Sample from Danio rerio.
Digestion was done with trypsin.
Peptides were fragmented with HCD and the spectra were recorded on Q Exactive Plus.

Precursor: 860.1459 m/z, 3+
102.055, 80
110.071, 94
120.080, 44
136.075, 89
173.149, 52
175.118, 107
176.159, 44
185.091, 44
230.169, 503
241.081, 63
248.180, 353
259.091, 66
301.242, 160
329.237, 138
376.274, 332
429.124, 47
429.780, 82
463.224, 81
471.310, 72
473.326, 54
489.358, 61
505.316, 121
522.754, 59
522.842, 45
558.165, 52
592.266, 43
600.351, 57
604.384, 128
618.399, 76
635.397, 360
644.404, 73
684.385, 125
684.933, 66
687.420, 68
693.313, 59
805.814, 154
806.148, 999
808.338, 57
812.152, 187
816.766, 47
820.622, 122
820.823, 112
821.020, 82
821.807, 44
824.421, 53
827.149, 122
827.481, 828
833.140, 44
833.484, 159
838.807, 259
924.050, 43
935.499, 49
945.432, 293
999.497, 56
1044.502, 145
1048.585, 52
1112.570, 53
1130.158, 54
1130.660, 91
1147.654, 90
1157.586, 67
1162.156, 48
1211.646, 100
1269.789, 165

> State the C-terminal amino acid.
Lysine [K].

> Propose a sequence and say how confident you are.
[TMT6plex]-VGM[Oxidation]TTYTIVPQK[TMT6plex]S[Phospho]LEK[TMT6plex]
Chance of being right: 0.99

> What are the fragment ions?
102.055 [immonium E]; 136.075 [immonium Y]; 230.169 [cleaved tag]; 301.242 [a1]; 329.237 [b1]; 376.274 [y1]; 505.316 [y2]; 522.842 [y5-H3PO4++]; 618.399 [y3]; 635.397 [y7-H3PO4++]; 684.385 [y7++]; 684.933 [y8-H3PO4++]; 687.420 [y4-H3PO4]; 827.481 [parent-H3PO4+++]; 838.807 [parent-CH4SO+++]; 924.050 [y12-H3PO4++]; 935.499 [b7-CH4SO]; 999.497 [b7]; 1048.585 [b8-CH4SO]; 1147.654 [b9-CH4SO]; 1211.646 [b9]; 1269.789 [y7-H3PO4]

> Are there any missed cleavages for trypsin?
It contains 1, located after K12.

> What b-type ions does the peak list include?
b1, b7 and b9.